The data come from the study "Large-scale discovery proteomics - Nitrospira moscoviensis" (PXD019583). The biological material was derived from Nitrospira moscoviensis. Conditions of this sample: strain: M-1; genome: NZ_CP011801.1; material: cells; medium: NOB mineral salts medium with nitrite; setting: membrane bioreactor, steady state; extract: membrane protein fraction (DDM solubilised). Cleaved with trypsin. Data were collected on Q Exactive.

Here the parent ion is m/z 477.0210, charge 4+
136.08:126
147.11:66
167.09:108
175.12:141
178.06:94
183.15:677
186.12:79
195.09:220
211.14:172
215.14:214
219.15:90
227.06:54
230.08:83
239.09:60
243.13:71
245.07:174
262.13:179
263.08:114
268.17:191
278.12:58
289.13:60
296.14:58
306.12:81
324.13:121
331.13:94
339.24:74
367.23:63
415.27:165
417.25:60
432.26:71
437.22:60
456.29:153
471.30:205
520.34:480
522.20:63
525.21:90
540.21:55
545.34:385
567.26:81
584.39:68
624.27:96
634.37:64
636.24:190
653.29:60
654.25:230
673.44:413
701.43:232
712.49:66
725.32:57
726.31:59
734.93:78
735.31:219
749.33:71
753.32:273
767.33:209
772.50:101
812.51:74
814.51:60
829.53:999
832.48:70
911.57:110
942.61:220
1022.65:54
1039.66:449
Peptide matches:
* IEGHTDNVPIGVKLREK: 0.99
Modified residues: none
Calculated monoisotopic mass: 1904.0480 Da
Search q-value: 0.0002
Protein match: OmpA-like domain-containing protein (NITMOv2_2507, A0A0K2GD97)
Species: Nitrospira moscoviensis
Peaks accounted for: 147.11 y1 | 167.09 internal GH-CO | 183.15 internal PI-CO | 195.09 internal GH | 211.14 internal PI | 215.14 a2 | 230.08 internal DN | 243.13 b2 | 268.17 internal PIG | 278.12 internal GHT-H2O | 296.14 internal GHT | 306.12 internal EGH-H2O | 324.13 internal EGH | 331.13 internal TDN | 367.23 internal VPIG | 415.27 y7^2+ | 432.26 y3 | 437.22 b4 | 520.34 y9^2+ | 545.34 y4 | 653.29 b6 | 673.44 y5 | 734.93 y13^2+ | 749.33 b7-H2O | 767.33 b7 | 772.50 y6 | 812.51 y7-NH3 | 829.53 y7 | 942.61 y8 | 1039.66 y9